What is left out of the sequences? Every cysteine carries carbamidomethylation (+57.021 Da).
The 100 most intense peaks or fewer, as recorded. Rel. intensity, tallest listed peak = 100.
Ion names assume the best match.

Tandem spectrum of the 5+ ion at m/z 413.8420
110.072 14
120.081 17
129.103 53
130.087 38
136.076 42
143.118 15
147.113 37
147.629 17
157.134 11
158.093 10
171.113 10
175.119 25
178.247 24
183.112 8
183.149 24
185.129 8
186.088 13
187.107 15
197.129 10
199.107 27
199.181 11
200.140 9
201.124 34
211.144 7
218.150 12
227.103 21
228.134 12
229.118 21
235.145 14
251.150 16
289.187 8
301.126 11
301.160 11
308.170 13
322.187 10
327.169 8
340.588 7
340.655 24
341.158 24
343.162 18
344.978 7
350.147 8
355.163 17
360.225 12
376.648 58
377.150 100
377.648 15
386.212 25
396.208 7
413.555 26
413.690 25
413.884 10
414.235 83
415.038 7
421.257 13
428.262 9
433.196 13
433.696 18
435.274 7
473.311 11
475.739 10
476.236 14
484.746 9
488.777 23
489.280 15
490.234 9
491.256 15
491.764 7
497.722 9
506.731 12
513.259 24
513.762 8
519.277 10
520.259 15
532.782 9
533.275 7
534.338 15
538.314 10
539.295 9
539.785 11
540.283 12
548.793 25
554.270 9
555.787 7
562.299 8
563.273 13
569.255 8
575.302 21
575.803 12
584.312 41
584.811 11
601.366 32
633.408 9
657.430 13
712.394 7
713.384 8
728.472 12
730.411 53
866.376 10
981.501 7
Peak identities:
y1 +K: 147.113
y4 +DEK: 519.277
y8: 981.501
y8^2+: 491.256
b2 +IH: 251.150
b3 +G: 308.170
b4 +I: 421.257
b5 +L: 534.338
b6 +V: 633.408
y1-H2O: 129.103
y1-NH3: 130.087
imm H: 110.072
Match: IHGILVQLPLPDHIDEKK 90%
Chemical formula: C95H157N25O26
Share of listed intensity explained: 14%
Bonds covered: 8 of 17
Measured neutral mass: 2064.174 Da

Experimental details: Organism(s): Moorella thermoacetica ATCC 39073. Cleavage enzyme: trypsin. MS instrument: Orbitrap Fusion Lumos | fragmentation: HCD.